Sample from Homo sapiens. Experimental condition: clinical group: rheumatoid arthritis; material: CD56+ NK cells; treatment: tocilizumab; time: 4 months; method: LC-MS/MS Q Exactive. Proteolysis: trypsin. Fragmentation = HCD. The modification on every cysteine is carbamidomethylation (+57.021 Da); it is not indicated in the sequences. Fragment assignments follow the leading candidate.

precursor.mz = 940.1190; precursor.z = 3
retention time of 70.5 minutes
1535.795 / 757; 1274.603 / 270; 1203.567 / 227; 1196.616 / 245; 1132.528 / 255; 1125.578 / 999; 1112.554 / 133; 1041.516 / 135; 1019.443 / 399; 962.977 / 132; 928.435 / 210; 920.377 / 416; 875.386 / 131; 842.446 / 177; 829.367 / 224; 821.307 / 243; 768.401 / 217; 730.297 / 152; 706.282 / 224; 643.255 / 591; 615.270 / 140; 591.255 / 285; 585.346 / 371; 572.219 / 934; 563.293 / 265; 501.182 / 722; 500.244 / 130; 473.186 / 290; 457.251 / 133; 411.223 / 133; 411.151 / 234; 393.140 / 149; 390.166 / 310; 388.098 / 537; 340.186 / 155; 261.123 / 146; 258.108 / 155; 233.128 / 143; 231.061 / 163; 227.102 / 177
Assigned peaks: y4 (457.251), y5 +K (585.346), y8 +AAD (842.446), y10 +PW (1125.578), y10(2+) (563.293), y11 +A (1196.616), y14 +PEL (1535.795), y14(2+) (768.401), y17(2+) +PYE (962.977), b2 +QE (258.108), b8-H2O (875.386), internal PEL (340.186), internal PYE (390.166), internal PELA (411.223)
Potential peptides:
  QESTVSFNPYEPELAPWAADKGPQR at M+1 (probable, 90%)
Formula: C126H185N33O41
Calculated mass: 2816.3406 Da
Matched intensity: 36%
From protein: Tyrosine-protein kinase SYK (SYK, P43405)
Location: 314-338
Observed mass: 2817.335 Da (M+1 peak)
Residues the ladder does not order: Q1-E2, S3-N8, P9-E11, P12-L14, P16-W17, A18-D20, G22-R25